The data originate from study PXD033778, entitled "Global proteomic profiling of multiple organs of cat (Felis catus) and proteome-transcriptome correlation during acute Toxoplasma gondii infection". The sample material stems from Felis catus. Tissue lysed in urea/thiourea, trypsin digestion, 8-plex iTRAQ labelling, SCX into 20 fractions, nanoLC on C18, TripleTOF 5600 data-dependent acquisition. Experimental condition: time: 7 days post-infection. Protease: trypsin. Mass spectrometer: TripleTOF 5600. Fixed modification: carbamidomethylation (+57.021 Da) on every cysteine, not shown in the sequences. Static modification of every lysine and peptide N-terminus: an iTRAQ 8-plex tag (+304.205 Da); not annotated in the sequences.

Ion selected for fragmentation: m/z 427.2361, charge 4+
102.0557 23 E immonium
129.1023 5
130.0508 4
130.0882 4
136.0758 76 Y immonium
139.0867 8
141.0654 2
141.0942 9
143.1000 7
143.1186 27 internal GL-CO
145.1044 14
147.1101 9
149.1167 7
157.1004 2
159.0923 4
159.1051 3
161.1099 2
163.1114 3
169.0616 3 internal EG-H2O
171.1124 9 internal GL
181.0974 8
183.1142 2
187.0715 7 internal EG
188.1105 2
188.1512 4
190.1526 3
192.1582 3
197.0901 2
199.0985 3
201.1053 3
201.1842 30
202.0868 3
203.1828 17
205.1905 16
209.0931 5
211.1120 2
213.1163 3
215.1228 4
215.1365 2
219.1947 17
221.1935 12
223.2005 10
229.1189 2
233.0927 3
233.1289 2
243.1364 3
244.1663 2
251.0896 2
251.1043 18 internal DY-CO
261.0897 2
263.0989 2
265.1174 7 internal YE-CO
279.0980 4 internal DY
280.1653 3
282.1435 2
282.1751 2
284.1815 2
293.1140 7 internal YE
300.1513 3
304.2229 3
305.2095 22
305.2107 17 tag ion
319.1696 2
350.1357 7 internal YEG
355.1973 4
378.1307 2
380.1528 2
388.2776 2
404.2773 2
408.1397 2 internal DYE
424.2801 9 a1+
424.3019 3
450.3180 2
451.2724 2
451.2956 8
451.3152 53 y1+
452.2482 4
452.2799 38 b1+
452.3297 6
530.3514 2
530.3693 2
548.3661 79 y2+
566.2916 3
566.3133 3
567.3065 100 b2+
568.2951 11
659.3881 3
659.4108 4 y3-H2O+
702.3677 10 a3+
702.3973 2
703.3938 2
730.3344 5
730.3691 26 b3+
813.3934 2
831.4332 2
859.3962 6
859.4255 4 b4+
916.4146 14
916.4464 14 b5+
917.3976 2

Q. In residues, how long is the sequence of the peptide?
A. 9 residues long.

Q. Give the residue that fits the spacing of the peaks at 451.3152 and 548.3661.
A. A difference of 97.0509 is observed; it matches proline (P), residue mass 97.0528.

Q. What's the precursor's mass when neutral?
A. With 1.00728 as the proton mass, (m/z − 1.00728) × 4 = 1704.915 Da.

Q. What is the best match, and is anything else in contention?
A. FDYEGLEPK
ID confidence: 0.99

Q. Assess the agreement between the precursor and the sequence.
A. Compared with the calculated m/z (427.2369), the error amounts to -1.8 ppm.

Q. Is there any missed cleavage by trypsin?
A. No site was missed.

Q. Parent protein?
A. Phosphoglucomutase 5 (PGM5, A0ABI7ZEQ0), residues 433 to 441.